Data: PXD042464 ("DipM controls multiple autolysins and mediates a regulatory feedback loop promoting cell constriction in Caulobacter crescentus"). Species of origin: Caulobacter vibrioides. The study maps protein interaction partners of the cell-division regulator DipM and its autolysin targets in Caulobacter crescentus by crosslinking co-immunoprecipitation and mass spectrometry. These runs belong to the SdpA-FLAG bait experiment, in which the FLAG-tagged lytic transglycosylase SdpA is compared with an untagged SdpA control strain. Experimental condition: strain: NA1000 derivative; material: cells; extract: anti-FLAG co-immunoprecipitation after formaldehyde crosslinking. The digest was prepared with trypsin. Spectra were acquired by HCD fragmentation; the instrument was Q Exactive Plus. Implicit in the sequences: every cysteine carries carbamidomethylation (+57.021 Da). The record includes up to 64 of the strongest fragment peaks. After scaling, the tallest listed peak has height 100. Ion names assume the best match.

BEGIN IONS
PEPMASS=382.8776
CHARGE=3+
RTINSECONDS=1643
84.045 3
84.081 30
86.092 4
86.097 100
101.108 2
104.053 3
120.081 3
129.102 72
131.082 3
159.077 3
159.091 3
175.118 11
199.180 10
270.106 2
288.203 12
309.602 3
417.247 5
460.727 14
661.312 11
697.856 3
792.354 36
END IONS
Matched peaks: 175.118 [y1 +R], 288.203 [y2 +L], 417.247 [y3 +E], 661.312 [y5 +ED], 792.354 [y6 +M], 460.727 [y7(2+) +K], 199.180 [a2], 84.045 [E-H2O immonium], 84.081 [K-NH3 immonium], 86.097 [L/I immonium], 101.108 [K immonium], 104.053 [M immonium]
What it could be:
  LLKMEDELR (confidence 99%)
PTMs: none
Calculated monoisotopic mass: 1145.6114 Da
Cleavages seen: 6 of 8
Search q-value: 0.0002
Order not shown by the fragments: E5-D6